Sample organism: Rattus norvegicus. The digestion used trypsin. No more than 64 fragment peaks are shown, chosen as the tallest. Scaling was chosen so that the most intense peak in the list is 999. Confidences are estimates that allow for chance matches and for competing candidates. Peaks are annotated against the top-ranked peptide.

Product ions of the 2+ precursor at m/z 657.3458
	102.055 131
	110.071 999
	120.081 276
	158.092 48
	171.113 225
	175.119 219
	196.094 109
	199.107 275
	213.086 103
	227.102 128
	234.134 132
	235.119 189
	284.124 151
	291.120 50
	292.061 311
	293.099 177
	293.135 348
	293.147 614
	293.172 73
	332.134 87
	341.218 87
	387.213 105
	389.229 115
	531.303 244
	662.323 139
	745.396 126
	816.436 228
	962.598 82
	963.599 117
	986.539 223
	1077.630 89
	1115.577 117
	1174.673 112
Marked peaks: 175.119 -> y1 | 531.303 -> y4 | 745.396 -> y6 | 816.436 -> y7 | 986.539 -> y9 | 1115.577 -> y10 | 199.107 -> b2 | 158.092 -> y1-NH3 | 171.113 -> a2 | 284.124 -> internal PEG | 341.218 -> internal GLAV | 102.055 -> E immonium
Proposed sequence: TPEGLAVDWIGR
P(correct): 0.99
Modified residues: none
Calculated monoisotopic mass: 1312.6776 Da
Explained intensity: 32%
Backbone bonds with an ion: 6 of 11
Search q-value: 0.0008
Source protein: Pro-epidermal growth factor (Egf, P07522)
Location: 558-569
Neutral mass: 1312.677 Da
Cleavage: one end was not made by the enzyme